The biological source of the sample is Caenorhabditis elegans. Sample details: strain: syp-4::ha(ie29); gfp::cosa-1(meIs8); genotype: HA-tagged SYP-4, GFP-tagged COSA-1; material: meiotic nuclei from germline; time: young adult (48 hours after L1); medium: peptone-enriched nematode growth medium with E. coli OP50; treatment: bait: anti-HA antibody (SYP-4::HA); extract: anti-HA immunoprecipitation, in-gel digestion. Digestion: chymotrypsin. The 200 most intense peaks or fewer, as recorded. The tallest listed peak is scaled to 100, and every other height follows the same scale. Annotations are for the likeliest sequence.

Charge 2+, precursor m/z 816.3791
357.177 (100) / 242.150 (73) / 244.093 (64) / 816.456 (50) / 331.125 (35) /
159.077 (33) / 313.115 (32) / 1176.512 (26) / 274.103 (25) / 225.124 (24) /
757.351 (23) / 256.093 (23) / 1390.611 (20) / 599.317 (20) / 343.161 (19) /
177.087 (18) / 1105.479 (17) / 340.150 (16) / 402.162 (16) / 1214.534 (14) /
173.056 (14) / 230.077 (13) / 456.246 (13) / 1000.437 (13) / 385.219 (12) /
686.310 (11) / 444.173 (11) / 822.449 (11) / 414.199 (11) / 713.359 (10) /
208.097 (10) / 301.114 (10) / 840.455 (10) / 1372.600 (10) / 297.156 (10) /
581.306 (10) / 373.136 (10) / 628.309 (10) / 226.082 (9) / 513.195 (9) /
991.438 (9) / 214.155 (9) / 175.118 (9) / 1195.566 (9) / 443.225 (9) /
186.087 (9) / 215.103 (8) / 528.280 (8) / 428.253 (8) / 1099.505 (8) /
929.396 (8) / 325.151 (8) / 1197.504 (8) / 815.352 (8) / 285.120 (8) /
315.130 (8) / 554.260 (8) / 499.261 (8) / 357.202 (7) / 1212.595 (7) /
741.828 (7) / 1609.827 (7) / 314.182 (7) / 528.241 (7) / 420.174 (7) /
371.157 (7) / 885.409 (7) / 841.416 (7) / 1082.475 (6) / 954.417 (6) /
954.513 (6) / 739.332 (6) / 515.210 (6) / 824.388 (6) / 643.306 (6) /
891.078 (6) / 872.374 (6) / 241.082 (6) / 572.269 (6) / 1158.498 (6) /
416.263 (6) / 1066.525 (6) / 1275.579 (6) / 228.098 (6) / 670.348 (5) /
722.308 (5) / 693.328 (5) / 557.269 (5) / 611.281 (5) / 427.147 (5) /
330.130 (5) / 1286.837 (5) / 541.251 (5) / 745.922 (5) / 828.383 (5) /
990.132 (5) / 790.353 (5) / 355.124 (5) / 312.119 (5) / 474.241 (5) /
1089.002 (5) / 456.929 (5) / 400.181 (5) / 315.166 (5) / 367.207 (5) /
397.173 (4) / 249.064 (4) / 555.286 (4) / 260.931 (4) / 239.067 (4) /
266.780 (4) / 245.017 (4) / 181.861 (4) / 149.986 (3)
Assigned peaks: 177.087 y2 | 420.174 y5 | 991.438 y10 | 1105.479 y11 | 1176.512 y12 | 1275.579 y13 | 1390.611 y14 | 242.150 b2 | 357.177 b3 | 456.246 b4 | 840.455 b8 | 1212.595 b11 | 159.077 y2-H2O | 274.103 y3-H2O | 331.125 y4-H2O | 402.162 y5-H2O | 1158.498 y12-H2O | 1372.600 y14-H2O | 225.124 b2-NH3 | 340.150 b3-NH3 | 822.449 b8-H2O | 1066.525 b10-NH3 | 1195.566 b11-NH3 | 214.155 a2 | 428.253 a4 | 173.056 int. GD | 186.087 int. AN | 215.103 int. DV | 230.077 int. GDG | 244.093 int. QD | 301.114 int. AGDG | 312.119 int. EEA-H2O | 314.182 int. ANK | 315.130 int. ANE | 330.130 int. EEA | 343.161 int. QDV | 355.124 int. NEE-H2O | 373.136 int. NEE | 385.219 int. ANKA | 400.181 int. DVAN | 414.199 int. QDVA | 443.225 int. KANE | 444.173 int. ANEE
Candidate: IQDVANKANEEAGDGT
Posterior probability: 99%
Formula: C65H106N20O29 | Precursor mass error: +0.1 ppm | Matched intensity: 56% | Cleavages seen: 8 of 15 | From protein: Chaperonin homolog Hsp-60, mitochondrial (hsp-60, P50140) | Location: 89-104 | Cleavage: one end was not made by the enzyme | Residues the ladder does not order: I1-Q2, K7-A8, N9-E11, A12-D14, G15-T16